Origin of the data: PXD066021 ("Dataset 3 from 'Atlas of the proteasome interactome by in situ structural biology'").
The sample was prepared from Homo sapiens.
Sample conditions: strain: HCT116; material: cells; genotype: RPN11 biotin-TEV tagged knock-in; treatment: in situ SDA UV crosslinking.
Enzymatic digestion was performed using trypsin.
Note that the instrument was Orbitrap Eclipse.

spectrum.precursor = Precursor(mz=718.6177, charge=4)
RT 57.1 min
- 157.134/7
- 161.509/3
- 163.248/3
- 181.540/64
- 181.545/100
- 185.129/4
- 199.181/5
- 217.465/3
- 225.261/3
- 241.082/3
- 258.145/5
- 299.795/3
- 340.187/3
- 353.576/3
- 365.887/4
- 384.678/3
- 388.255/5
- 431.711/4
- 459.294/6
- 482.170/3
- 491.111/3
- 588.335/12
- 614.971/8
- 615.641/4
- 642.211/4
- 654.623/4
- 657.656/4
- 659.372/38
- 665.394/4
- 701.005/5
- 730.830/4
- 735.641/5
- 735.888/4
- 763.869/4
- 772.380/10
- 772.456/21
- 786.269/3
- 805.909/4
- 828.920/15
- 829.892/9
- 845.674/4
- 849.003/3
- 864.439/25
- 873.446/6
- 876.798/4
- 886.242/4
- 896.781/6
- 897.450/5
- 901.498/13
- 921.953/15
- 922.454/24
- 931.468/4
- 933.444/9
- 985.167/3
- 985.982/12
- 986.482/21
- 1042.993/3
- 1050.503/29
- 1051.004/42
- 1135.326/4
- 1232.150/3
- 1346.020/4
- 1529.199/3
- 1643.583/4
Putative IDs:
* LAYGAGREDVRPEEIADQELAEALQK (90%)
Precursor error: +0.2 ppm; Share of listed intensity explained: 51%; Cleavages seen: 12 of 25; Neutral mass: 2870.442 Da
Fragment ions: a2+ 157.134, b2+ 185.129, y2-NH3+ 258.145, y3+ 388.255, y4+ 459.294, y5+ 588.335, b17+++ 614.971, b18+++ 657.656, y6+ 659.372, b14-NH3++ 763.869, b14++ 772.380, y7+ 772.456, b15++ 828.920, b16++ 864.439, y8+ 901.498, b17++ 921.953, b17++ isotope 922.454, b9+ 933.444, b18++ 985.982, b18++ isotope 986.482, b19++ 1050.503, b19++ isotope 1051.004